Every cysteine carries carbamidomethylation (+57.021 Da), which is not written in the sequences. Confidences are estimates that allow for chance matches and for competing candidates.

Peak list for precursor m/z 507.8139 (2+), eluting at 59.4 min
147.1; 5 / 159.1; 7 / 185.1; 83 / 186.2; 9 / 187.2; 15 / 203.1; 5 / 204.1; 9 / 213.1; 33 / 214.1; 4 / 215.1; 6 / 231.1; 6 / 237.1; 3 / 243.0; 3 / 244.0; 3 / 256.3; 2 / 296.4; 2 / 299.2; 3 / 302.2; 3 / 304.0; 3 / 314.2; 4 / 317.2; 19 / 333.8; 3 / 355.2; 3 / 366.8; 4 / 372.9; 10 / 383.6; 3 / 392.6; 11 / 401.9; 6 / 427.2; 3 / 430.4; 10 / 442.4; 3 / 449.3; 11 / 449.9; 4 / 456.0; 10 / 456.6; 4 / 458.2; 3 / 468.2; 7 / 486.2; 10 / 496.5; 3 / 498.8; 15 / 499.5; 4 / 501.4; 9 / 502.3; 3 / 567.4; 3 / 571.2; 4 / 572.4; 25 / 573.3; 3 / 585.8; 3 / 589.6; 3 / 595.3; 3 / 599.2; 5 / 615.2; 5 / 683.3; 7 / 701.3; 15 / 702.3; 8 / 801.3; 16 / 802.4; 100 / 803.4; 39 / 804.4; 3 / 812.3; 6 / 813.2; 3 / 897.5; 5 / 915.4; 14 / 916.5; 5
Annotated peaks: y1 +K = 147.1, y2 +G = 204.1, y3 +L = 317.2, y4 +I = 430.4, y5 +A = 501.4, y6 +A = 572.4, y7 +E = 701.3, y8 +T = 802.4, y9 +L = 915.4, y9²⁺ = 458.2, b2 +VL = 213.1, b3 +T = 314.2, y2-NH3 = 187.2, y3-H2O = 299.2, y9-H2O = 897.5, y9-H2O²⁺ = 449.3, b6-H2O = 567.4, a2 = 185.1, precursor-H2O²⁺ = 498.8, y5 isotope = 502.3, y6 isotope = 573.3, y7 isotope = 702.3, y8 isotope = 803.4, y9 isotope = 916.5
Proposed peptide: VLTEAAILGK (confident, 99%)
Elemental formula: C46H83N11O14 | Mass error: +1.1 ppm | Backbone bonds with an ion: 9 of 9 | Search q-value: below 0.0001 | Taxon: Filifactor alocis

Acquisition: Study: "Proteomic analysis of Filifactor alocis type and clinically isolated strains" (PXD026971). Sample: Filifactor alocis. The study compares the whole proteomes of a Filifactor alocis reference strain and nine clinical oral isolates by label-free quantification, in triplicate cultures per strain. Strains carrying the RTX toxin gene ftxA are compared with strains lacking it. The sample: material: cells; medium: fastidious anaerobe agar; time: 3 days; extract: tryptic digest (PreOmics iST). Digest: trypsin. Spectra from Orbitrap Fusion, fragmentation method HCD. Fragments were measured at unit resolution, so match them within 0.5 m/z.